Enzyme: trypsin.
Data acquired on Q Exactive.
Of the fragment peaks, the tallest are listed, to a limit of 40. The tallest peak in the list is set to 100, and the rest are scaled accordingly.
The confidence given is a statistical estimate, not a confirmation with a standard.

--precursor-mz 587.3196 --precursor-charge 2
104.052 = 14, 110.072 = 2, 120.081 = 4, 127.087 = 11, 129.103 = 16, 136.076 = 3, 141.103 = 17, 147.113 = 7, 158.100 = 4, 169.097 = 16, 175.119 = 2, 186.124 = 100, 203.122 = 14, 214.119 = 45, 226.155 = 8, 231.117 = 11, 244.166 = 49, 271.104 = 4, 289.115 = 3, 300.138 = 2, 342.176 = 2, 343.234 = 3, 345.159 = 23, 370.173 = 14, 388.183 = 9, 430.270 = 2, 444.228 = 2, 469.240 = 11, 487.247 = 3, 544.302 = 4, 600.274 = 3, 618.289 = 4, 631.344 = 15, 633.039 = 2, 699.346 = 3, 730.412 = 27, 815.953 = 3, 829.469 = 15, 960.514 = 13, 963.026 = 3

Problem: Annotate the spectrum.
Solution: 147.11 y1; 244.17 y2; 343.23 y3; 430.27 y4; 544.30 y6; 631.34 y7; 730.41 y8; 829.47 y9; 960.51 y10; 214.12 b2; 345.16 b3; 444.23 b4; 129.10 y1-H2O; 226.16 y2-H2O; 186.12 a2; 203.12 internal VM-CO; 231.12 internal VM; 289.12 internal SGGS; 104.05 imm M

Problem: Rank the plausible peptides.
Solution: NVMVVSGGSVPK
Match probability: 0.99

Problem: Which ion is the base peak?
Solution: The m/z 186.124 peak is a2, meaning the first 2 residues (NV), charge 1+, minus CO.

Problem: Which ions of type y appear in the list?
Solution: y1, y2, y3, y4, y6, y7, y8, y9 and y10.

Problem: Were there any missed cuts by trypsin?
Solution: There are none.

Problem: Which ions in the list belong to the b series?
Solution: b2, b3 and b4.